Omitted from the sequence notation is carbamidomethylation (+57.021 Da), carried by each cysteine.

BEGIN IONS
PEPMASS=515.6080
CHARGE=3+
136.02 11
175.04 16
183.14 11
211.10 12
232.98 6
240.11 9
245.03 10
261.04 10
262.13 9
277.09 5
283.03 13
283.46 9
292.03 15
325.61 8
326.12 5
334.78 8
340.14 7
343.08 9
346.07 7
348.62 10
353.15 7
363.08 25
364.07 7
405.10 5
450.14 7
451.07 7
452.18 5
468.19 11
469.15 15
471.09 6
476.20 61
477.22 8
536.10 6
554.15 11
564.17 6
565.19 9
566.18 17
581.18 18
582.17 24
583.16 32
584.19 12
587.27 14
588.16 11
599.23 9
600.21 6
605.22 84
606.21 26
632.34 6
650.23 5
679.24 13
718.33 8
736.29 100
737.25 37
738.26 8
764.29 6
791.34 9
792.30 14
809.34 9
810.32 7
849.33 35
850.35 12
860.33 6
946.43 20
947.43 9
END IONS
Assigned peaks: 175.04 y1 +R, 262.13 y2 +S, 363.08 y3 +T, 476.20 y4 +L, 605.22 y5 +E, 736.29 y6 +M, 849.33 y7 +L, 946.43 y8 +P, 599.23 b5, 348.62 b6(2+) +P, 809.34 b7 +L, 405.10 b7(2+), 245.03 y2-NH3, 346.07 y3-NH3, 587.27 y5-H2O, 718.33 y6-H2O, 240.11 b2-NH3, 353.15 b3-H2O, 468.19 b4-H2O, 469.15 b4-NH3, 581.18 b5-H2O, 582.17 b5-NH3, 791.34 b7-H2O, 343.08 a3, 364.07 y3 M+1, 477.22 y4 M+1, 606.21 y5 M+1, 737.25 y6 M+1, 850.35 y7 M+1, 947.43 y8 M+1
Top hit: QKNDLPLMELTSR (99%)
PTMs: none | Calculated mass: 1543.8028 Da | Error: -0.4 ppm | Cleavages seen: 8 of 12 | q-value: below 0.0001 | Protein: Phage Tail Collar (Tery_1091, Q116W7) | Position in protein: 428-440 | Neutral mass: 1543.802 Da | Stretches of unproven order: Q1-L5

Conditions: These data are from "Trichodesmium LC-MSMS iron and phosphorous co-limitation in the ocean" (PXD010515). Sample species: Trichodesmium erythraeum IMS101. Proteins extracted, embedded in polyacrylamide tube gel, reduced, alkylated, trypsin digested, peptides extracted; label-free LC-MS/MS on Orbitrap Fusion. The sample: strain: IMS101. Enzymatic digestion was performed using trypsin. Recorded on Orbitrap Fusion. Fragments were measured at unit resolution, so match them within 0.5 m/z.